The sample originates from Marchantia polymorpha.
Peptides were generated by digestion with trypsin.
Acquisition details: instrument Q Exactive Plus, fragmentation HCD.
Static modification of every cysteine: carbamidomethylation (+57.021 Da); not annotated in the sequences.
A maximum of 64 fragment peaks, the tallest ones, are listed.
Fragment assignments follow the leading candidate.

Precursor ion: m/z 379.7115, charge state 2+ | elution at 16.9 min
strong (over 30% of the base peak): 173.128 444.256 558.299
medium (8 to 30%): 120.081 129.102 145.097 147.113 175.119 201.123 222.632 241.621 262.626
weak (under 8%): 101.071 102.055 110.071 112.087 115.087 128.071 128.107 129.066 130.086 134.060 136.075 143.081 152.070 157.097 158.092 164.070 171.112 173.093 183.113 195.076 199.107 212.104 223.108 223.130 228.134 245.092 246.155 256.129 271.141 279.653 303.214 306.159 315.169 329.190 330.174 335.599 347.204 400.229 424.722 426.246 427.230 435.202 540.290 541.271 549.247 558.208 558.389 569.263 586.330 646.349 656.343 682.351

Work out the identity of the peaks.
mz,ion
112.087,imm. R-NH3
145.097,int. TA-CO
158.092,y1-NH3
171.112,int. PT-CO
173.093,int. TA
173.128,a2
175.119,y1
183.113,b2-H2O
199.107,int. PT
201.123,b2
212.104,int. NP
222.632,y4^2
223.130,y4^2 iso1
228.134,int. LN
246.155,y2
271.141,y5-NH3^2
279.653,y5^2
315.169,b3
329.190,y3-H2O
330.174,y3-NH3
347.204,y3
426.246,y4-H2O
427.230,y4-NH3
444.256,y4
540.290,y5-H2O
541.271,y5-NH3
558.299,y5

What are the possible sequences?
- SLNPTAR [99%]